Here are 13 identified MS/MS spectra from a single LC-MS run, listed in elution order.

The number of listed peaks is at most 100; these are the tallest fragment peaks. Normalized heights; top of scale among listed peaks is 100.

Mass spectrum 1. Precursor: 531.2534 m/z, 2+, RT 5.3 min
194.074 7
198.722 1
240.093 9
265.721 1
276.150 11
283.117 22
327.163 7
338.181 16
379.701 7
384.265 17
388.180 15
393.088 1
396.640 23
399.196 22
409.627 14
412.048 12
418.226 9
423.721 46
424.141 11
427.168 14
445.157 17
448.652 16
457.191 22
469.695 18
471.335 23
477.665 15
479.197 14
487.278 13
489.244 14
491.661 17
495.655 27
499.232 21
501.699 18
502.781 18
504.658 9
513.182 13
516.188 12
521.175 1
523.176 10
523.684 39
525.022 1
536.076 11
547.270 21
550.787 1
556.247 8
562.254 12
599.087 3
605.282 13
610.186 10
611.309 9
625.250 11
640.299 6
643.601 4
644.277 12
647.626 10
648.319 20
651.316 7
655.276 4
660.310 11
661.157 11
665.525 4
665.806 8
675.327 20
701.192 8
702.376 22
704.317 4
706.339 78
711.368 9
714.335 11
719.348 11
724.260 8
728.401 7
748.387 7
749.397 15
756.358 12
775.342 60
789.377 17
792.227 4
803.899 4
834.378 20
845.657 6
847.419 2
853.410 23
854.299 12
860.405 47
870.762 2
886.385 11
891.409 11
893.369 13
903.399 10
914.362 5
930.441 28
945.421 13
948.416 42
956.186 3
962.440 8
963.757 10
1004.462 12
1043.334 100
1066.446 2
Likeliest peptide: LNDATEEAAK - 90%
Calculated monoisotopic mass: 1060.5037 Da; Matched intensity: 9%; Taxon: Periconia digitata; Residues whose order the peaks leave open: E7-K10
Ions assigned: y4 418.226; y5 547.270; y6 648.319; y7 719.348; y8 834.378; y9 948.416; b6 644.277

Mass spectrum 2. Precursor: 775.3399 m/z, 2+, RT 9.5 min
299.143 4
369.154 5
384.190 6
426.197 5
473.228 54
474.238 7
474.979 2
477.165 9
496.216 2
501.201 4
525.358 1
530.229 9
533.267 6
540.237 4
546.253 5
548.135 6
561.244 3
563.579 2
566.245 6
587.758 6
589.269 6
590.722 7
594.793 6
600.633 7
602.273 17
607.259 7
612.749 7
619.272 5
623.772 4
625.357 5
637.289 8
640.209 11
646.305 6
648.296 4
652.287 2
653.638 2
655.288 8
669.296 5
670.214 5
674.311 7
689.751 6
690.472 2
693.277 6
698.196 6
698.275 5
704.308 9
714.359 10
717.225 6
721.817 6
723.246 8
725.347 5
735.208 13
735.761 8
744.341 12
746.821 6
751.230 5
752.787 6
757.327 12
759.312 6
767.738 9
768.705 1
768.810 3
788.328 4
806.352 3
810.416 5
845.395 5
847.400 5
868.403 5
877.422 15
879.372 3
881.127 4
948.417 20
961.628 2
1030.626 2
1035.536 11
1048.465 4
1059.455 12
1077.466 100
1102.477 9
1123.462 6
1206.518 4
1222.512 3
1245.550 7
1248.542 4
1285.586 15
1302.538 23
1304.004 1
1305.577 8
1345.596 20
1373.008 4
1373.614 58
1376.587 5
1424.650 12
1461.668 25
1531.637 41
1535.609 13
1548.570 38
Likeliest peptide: KDTSESGTAAEPAGASA - 99%
Calculated monoisotopic mass: 1548.6904 Da; Matched intensity: 35%; Taxon: Periconia digitata; Residues whose order the peaks leave open: K1-E5, G14-A15, S16-A17
Ions assigned: y6 473.228; y7 602.273; y9 744.341; y10 845.395; b5 561.244; b6 648.296; b8 806.352; b10 948.417; b11 1077.466; b12++ 587.758; b13 1245.550; b15 1373.614; y8-H2O 655.288; b8-H2O 788.328; b11-H2O 1059.455; b11-H2O++ 530.229; b16-H2O++ 721.817

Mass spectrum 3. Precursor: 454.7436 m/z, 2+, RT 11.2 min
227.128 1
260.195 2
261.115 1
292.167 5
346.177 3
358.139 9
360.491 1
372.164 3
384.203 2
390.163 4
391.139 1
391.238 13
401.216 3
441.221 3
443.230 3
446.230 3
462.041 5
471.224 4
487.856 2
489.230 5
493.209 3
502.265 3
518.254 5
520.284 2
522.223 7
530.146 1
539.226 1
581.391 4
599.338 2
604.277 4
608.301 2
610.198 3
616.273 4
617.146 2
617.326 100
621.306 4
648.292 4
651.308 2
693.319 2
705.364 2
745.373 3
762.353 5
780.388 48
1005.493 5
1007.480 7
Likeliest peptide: KYPEMLK - 98%
Calculated monoisotopic mass: 907.4837 Da; Matched intensity: 67%; Taxon: Periconia digitata; Residues whose order the peaks leave open: L6-K7
Ions assigned: y2 260.195; y3 391.238; y4 520.284; y5 617.326; y6 780.388; b2 292.167; b4 518.254; y4-H2O 502.265; b6-NH3 745.373; precursor-NH3++ 446.230; internal PEM 358.139; internal YPE 390.163; internal PEML 471.224

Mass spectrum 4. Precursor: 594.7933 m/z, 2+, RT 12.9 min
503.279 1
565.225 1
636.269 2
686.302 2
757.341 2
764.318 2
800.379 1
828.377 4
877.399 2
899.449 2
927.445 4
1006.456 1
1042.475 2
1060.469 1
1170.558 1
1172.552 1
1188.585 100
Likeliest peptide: DRDGLEAAVDK - 90%
Calculated monoisotopic mass: 1187.5782 Da; Matched intensity: 14%; Taxon: Periconia digitata; Residues whose order the peaks leave open: D1-E6
Ions assigned: y5 503.279; b6 686.302; b7 757.341; b8 828.377; b9 927.445; b10 1042.475; a8 800.379; a9 899.449

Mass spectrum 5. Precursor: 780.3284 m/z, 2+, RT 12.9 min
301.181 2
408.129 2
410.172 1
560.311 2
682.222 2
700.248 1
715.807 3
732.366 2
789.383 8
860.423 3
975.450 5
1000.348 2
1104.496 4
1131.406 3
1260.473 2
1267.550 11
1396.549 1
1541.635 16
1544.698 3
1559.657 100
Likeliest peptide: EYYEDAGGDMKPGK - 99%
Calculated monoisotopic mass: 1558.6610 Da; Matched intensity: 86%; Taxon: Periconia digitata; Residues whose order the peaks leave open: G8-D9, P12-K14
Ions assigned: y3 301.181; y5 560.311; y7 732.366; y8 789.383; y9 860.423; y10 975.450; y11 1104.496; y12 1267.550; y13++ 715.807; b5 700.248; b9 1000.348; b10 1131.406; b5-H2O 682.222; b13-NH3 1396.549; precursor 1559.657

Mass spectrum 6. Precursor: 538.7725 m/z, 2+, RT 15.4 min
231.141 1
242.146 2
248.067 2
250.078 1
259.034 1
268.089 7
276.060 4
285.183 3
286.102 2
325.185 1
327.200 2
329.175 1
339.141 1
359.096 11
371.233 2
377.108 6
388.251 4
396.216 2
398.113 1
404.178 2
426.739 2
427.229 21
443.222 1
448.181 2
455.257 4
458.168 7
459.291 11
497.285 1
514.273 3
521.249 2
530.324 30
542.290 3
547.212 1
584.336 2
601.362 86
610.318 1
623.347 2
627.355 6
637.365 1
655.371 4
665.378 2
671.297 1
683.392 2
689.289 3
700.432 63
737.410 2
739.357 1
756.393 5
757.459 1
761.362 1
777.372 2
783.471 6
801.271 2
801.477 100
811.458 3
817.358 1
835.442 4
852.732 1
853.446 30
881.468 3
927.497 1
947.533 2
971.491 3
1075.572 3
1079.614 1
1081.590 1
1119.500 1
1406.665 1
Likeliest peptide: DC(cam)TVAAAQLK - 99%
Calculated monoisotopic mass: 1075.5332 Da; Matched intensity: 69%; Taxon: Periconia digitata; Residues whose order the peaks leave open: D1-C2, L9-K10
Ions assigned: y3 388.251; y4 459.291; y5 530.324; y6 601.362; y7 700.432; y8 801.477; b2 276.060; b3 377.108; b5 547.212; b7 689.289; b8 817.358; y3-NH3 371.233; y6-NH3 584.336; y7-NH3 683.392; y8-H2O 783.471; b3-H2O 359.096; b4-H2O 458.168; a2 248.067; internal QL 242.146

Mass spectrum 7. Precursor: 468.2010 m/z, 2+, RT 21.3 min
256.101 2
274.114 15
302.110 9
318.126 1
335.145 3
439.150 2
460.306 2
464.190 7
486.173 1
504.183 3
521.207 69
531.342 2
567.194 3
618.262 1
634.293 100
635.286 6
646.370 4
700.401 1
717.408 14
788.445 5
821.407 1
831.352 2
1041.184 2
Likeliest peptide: DWLGEC(cam)R - 99%
Calculated monoisotopic mass: 934.3967 Da; Matched intensity: 81%; Taxon: Periconia digitata; Residues whose order the peaks leave open: D1-W2, C6-R7
Ions assigned: y2 335.145; y3 464.190; y4 521.207; y5 634.293; b2 302.110; y4-NH3 504.183; a2 274.114
Likely interfering peptide: FAADAVTLK [z=2] - y4 460.306; y5 531.342; y6 646.370; y7 717.408; y8 788.445

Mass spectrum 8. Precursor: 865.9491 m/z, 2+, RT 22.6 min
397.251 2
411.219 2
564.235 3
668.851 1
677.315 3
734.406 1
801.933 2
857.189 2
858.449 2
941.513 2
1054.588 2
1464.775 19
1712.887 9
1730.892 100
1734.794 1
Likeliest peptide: EHPEAIITTNIDIHK - 90%
Calculated monoisotopic mass: 1729.8999 Da; Matched intensity: 86%; Taxon: Periconia digitata; Residues whose order the peaks leave open: E1-H2, P3-A5, T8-D12, I13-K15
Ions assigned: y3 397.251; y8 941.513; y9 1054.588; y13 1464.775; b5 564.235; b6 677.315; precursor 1730.892

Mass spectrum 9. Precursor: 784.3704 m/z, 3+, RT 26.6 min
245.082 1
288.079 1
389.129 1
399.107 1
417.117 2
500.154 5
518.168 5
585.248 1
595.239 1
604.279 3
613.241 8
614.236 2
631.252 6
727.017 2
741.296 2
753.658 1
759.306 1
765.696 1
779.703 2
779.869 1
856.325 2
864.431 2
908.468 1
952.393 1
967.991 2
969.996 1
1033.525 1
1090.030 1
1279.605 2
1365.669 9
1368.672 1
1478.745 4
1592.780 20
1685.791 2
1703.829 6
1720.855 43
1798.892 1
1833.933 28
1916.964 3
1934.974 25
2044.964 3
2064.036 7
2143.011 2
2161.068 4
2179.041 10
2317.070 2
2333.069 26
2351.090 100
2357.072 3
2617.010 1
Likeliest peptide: GDDETIQNLSATELDHHLSAGK - 90%
Calculated monoisotopic mass: 2350.1037 Da; Matched intensity: 83%; Taxon: Periconia digitata; Residues whose order the peaks leave open: G1-D2, S10-L14, D15-K22
Ions assigned: y8 864.431; y13 1365.669; y14 1478.745; y15 1592.780; y16 1720.855; y17 1833.933; y18 1934.974; y18++ 967.991; y19 2064.036; y20 2179.041; y20++ 1090.030; y20+++ 727.017; b3 288.079; b4 417.117; b5 518.168; b6 631.252; b7 759.306; y16-NH3 1703.829; y17-H2O++ 908.468; y18-H2O 1916.964; y20-H2O 2161.068; b4-H2O 399.107; b5-H2O 500.154; b6-H2O 613.241; b7-H2O 741.296; b8-NH3 856.325; a4 389.129; precursor 2351.090

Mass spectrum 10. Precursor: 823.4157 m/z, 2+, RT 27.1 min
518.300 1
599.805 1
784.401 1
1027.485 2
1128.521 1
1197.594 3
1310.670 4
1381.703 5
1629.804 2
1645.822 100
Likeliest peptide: TYAIGLENHEPVFR - 90%
Calculated monoisotopic mass: 1644.8260 Da; Matched intensity: 98%; Taxon: Periconia digitata; Residues whose order the peaks leave open: T1-Y2, G5-L6, E7-N8, H9-E10, P11-R14
Ions assigned: y4 518.300; y6 784.401; y8 1027.485; y10 1197.594; y11 1310.670; y12 1381.703; b10 1128.521; precursor 1645.822

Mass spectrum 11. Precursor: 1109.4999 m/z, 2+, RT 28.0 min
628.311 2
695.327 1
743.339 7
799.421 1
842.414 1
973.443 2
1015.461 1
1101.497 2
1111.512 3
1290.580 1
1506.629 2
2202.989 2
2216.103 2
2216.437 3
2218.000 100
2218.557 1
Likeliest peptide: GAQNELVSESTEMVDGPNGAGR - 90%
Calculated monoisotopic mass: 2216.9968 Da; Matched intensity: 90%; Taxon: Periconia digitata; Residues whose order the peaks leave open: G1-V7, S8-E9, T11-E12, G16-R22
Ions assigned: y7 628.311; y8 743.339; y9 842.414; y10 973.443; y13 1290.580; y15 1506.629; b10 1015.461; b7-NH3 695.327; precursor 2218.000

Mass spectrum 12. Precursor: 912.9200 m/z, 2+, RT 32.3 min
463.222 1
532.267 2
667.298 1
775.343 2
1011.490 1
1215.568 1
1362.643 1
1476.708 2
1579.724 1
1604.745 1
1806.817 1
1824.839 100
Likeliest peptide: GYELFGFHVQDNGDVK - 90%
Calculated monoisotopic mass: 1823.8479 Da; Matched intensity: 96%; Taxon: Periconia digitata; Residues whose order the peaks leave open: G1-Y2, E3-L4, H8-V9, Q10-D11, N12-K16
Ions assigned: y5 532.267; y7 775.343; y9 1011.490; y11 1215.568; y12 1362.643; y14 1604.745; b4 463.222; b6 667.298; precursor 1824.839

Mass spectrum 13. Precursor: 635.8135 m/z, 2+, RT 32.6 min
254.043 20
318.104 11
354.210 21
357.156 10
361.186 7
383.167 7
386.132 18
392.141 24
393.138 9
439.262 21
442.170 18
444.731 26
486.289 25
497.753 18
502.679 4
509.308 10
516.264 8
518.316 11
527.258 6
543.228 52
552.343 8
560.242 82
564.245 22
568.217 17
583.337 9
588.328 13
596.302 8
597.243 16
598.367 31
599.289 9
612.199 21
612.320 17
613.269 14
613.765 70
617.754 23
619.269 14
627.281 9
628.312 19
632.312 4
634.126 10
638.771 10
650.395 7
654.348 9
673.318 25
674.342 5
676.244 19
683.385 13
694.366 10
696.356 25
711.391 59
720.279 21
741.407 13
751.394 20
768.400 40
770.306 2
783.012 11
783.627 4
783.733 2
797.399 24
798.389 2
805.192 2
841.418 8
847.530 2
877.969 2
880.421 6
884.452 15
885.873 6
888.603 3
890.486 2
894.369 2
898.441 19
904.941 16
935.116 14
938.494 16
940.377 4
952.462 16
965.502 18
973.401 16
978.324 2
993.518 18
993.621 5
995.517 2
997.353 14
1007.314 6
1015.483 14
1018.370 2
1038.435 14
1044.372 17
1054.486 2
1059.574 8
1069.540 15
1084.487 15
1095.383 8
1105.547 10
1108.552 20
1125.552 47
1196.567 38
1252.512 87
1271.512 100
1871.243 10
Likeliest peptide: LGAMGPALGPAGMQ - 90%
Calculated monoisotopic mass: 1269.6210 Da; Matched intensity: 20%; Taxon: Periconia digitata; Residues whose order the peaks leave open: L1-M4, P10-G12, M13-Q14
Ions assigned: y6 560.242; y7 673.318; y9 841.418; y10 898.441; b6 527.258; b8 711.391; b9 768.400; b12 993.518; y3-NH3 318.104; y6-NH3 543.228; a8 683.385

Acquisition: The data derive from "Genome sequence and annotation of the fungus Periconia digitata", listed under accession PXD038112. The sample is from Periconia digitata. Proteomic data were generated to support genome annotation of the fungus Periconia digitata, grown in several liquid media. Mycelium proteins were extracted sequentially with different buffers and analysed by LC-MS/MS. Recorded for this sample: strain: Y3 (CNCM I-4278); material: mycelium. Peptides were produced with trypsin as the protease. The mass spectrometer used for acquisition was timsTOF Pro.